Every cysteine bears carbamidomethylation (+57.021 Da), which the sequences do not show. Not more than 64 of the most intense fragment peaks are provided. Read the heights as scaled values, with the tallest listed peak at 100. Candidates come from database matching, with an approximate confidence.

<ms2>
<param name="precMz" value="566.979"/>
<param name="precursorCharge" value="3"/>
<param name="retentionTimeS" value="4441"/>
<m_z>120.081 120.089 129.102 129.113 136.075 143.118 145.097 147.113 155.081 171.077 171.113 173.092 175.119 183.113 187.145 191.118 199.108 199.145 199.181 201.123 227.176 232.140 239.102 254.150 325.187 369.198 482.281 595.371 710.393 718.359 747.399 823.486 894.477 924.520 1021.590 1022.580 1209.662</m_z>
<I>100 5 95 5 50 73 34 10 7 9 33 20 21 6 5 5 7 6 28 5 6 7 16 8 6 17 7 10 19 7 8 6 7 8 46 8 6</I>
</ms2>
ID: AVTAFSTPTLDLLHGR
Assignment confidence: very high, 99%
Molecular formula: C76H123N21O23
Backbone bonds with an ion: 11 of 15
Stretches of unproven order: A1-V2, T3-F5, S6-T7
Matched peaks:
y1: 175.119
y2: 232.140
y3: 369.198
y4: 482.281
y5: 595.371
y6: 710.393
y7: 823.486
y8: 924.520
y9: 1021.590
y11: 1209.662
b2: 171.113
b3-H2O: 254.150
b4-H2O: 325.187
a2: 143.118
int. TA-CO: 145.097
int. TA-H2O: 155.081
int. TA: 173.092
int. VT-H2O: 183.113
int. TP: 199.108
int. LL-CO: 199.181
int. VT: 201.123
int. LL: 227.176
Imm-F: 120.081
Imm-R: 129.113

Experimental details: Organism of origin: Microbacterium sp. Conditions of this sample: strain: HG3. The proteins were cleaved with trypsin. MS instrument: Q Exactive HF.